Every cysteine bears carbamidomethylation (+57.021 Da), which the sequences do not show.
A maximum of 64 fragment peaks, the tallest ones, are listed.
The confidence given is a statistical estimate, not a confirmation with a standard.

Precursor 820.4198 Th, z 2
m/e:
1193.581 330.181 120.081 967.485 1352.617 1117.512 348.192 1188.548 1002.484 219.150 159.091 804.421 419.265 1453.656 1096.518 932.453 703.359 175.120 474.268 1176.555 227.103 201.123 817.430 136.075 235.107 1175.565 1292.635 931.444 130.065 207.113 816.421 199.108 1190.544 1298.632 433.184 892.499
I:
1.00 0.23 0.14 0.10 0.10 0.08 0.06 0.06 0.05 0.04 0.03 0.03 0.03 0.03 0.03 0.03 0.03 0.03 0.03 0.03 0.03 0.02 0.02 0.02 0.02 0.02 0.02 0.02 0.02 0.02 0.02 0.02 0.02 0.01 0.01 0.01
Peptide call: ISFVPEYTNEVVSR, very strong, 99%
Modified residues: none; Mass error: -0.2 ppm; Bond coverage: 7 of 13; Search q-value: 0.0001; Observed mass: 1638.825 Da; Order not fixed by the main ion series: I1-S2, T8-S13
Peak labels: 120.08 (F immonium), 136.08 (Y immonium), 175.12 (y1), 199.11 (internal PE-28), 201.12 (b2), 207.11 (internal SF-28), 227.10 (internal PE), 235.11 (internal SF), 330.18 (b3-18), 348.19 (b3), 804.42 (y7), 967.49 (y8), 1096.52 (y9), 1175.57 (y10-18), 1176.56 (y10-17), 1193.58 (y10), 1292.64 (y11)

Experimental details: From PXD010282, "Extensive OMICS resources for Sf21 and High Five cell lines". The study's record names Spodoptera frugiperda and Trichoplusia ni. Experimental condition: strain: High Five; material: cells; extract: tryptic peptides, high pH reversed-phase prefractionated; method: MaxQuant Andromeda peak list, HCD FTMS. Digestion of the proteins employed trypsin. The peak lists were processed by MaxQuant, which moves fragments of known charge to their 1+ m/z.